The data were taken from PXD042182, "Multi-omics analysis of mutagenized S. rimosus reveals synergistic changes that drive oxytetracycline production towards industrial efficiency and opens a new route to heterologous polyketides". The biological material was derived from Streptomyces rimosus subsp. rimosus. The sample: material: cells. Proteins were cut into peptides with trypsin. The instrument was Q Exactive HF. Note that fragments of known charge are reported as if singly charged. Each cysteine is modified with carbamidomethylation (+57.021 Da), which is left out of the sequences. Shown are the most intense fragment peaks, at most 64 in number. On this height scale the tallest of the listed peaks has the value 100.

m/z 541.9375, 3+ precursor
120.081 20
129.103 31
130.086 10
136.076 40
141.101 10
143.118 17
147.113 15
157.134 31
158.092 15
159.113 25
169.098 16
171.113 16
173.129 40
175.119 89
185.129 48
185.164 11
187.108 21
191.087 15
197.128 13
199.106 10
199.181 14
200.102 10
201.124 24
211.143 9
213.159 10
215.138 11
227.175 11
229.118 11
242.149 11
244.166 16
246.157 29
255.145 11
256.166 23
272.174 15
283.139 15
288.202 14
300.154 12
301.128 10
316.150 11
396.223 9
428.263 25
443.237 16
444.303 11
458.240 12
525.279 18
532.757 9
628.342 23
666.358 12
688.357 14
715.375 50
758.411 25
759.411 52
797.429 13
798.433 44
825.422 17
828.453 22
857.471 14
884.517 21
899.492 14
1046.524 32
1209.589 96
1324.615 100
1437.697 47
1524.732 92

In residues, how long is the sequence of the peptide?
Its length is 14 residues.

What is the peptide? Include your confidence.
VSIDYTADAEDLRR, firm, 99%

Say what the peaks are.
- imm Y, 136.076
- y1-NH3, 158.092
- a2, 159.113
- b2-H2O, 169.098
- internal SI-CO, 173.129
- y1, 175.119
- b2, 187.108
- internal SI, 201.124
- internal ID, 229.118
- internal SID, 316.150
- y3, 444.303
- y6, 759.411
- y9, 1046.524
- y10, 1209.589
- y11, 1324.615
- y12, 1437.697
- y13, 1524.732

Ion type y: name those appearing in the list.
y1, y3, y6, y9, y10, y11, y12 and y13.